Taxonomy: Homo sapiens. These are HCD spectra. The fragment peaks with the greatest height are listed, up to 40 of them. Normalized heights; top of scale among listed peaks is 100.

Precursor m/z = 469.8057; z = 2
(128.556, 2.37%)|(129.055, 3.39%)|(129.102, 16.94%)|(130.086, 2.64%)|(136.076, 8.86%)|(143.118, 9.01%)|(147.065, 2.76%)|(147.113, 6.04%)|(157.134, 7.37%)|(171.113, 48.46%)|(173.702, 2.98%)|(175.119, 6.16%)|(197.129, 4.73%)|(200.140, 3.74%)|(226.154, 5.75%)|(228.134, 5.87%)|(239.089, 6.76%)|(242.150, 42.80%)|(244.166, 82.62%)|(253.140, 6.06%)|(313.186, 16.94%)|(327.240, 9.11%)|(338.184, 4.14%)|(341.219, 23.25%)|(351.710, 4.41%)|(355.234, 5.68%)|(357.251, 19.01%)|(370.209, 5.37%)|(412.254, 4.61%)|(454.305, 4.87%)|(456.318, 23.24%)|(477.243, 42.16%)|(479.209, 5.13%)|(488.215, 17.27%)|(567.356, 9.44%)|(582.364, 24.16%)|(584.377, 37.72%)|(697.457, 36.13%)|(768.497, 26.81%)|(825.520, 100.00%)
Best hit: LGAIQVLPK [possible] or IGAIQVLPK [possible]
Neutral mass: 937.597 Da
Peak annotations under the best match: {"y1-H2O": 129.102, "y1-NH3": 130.086, "a2": 143.118, "y1": 147.113, "b2": 171.113, "internal QV-CO": 200.140, "y2-H2O": 226.154, "internal QV": 228.134, "b3": 242.150, "y2": 244.166, "internal AIQ": 313.186, "a4": 327.240, "internal IQV": 341.219, "b4": 355.234, "y3": 357.251, "internal GAIQ": 370.209, "internal AIQV": 412.254, "internal IQVL": 454.305, "y4": 456.318, "y5-NH3": 567.356, "b6": 582.364, "y5": 584.377, "y6": 697.457, "y7": 768.497, "y8": 825.520}